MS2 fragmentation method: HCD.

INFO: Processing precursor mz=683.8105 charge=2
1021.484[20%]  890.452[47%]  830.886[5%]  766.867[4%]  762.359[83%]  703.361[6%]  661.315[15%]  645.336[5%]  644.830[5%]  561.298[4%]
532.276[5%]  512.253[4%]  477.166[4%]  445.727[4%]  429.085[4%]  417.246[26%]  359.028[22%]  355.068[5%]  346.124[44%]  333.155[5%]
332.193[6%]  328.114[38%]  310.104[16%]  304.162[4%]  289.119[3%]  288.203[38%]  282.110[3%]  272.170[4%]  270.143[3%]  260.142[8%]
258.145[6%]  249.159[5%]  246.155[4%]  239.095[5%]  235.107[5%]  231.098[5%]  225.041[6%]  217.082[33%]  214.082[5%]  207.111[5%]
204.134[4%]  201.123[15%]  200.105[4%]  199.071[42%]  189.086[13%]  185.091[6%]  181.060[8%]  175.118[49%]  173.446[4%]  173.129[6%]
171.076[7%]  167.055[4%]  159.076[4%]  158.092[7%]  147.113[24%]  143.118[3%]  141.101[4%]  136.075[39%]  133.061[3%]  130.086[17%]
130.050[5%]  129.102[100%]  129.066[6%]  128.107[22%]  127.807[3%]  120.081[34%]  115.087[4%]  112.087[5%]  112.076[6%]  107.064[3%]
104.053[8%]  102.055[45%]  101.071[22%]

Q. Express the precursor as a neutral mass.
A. 1365.606 Da, i.e. (m/z − 1.00728) × 2.

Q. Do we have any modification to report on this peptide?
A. Yes, record acetylation on the N-terminus.

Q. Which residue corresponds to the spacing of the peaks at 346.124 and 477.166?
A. The gap comes to 131.042. The residue that fits is methionine (M), residue mass 131.040.

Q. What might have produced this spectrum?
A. (ac)-SSEMKTEDELR
How sure: very strong, 99%
Close rivals: -

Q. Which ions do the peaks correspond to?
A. 762.359 y6; 175.118 y1; 890.452 y7; 102.055 a1; 346.124 b3; 199.071 b2-H2O; 328.114 b3-H2O; 288.203 y2; 217.082 b2; 417.246 y3; 1021.484 y8; 661.315 y5; 189.086 a2; 104.053 M immonium; 260.142 MK internal; 158.092 y1-NH3; 532.276 y4; 231.098 TE internal; 130.050 b1; 112.087 R-NH3 immonium; 477.166 b4; 445.727 y7^2

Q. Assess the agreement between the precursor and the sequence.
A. theoretical_mz=683.8114; error=-1.3 ppm.